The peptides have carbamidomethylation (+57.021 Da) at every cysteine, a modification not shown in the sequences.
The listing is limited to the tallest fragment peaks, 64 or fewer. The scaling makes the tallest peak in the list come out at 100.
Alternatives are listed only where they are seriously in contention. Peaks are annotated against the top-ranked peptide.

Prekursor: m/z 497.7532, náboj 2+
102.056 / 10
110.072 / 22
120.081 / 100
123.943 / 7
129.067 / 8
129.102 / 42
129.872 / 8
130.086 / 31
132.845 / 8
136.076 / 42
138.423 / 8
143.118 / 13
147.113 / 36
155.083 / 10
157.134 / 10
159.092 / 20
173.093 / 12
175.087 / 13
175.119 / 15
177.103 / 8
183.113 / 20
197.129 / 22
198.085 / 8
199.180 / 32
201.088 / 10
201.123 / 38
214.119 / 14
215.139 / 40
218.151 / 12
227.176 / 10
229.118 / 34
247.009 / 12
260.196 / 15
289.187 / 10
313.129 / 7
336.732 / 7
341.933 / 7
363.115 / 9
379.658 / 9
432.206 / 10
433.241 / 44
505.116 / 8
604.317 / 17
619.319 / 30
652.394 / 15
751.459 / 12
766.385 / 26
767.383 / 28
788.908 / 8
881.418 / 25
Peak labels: 120.081 immonium F | 433.241 y5 | 129.102 y1-H2O | 201.123 a2 | 147.113 y1 | 229.118 b2 | 130.086 y1-NH3 | 619.319 y6 | 766.385 y7 | 881.418 y8 | 159.092 immonium W | 218.151 y2 | 289.187 y3 | 432.206 y8-H2O++
Leading candidate: IDFWGSAAK (confidence 0.99)
Molecular formula: C47H67N11O13
Monoisotopic mass: 993.4920 Da
Precursor error: -0.1 ppm
Share of listed intensity explained: 48%
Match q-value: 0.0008
From protein: Uncharacterized protein (H312_01590, A0A059F1E5)
Protein positions: 167-175
Observed mass: 993.492 Da
Order not fixed by the main ion series: G5-S6

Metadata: The sample derives from Anncaliia algerae. The sample: material: purified polar tubes from germinated spores; extract: total extract: 2.5% SDS with 100 mM DTT. Proteins were subjected to digestion with trypsin. How were the spectra acquired? On Q Exactive HF, using HCD.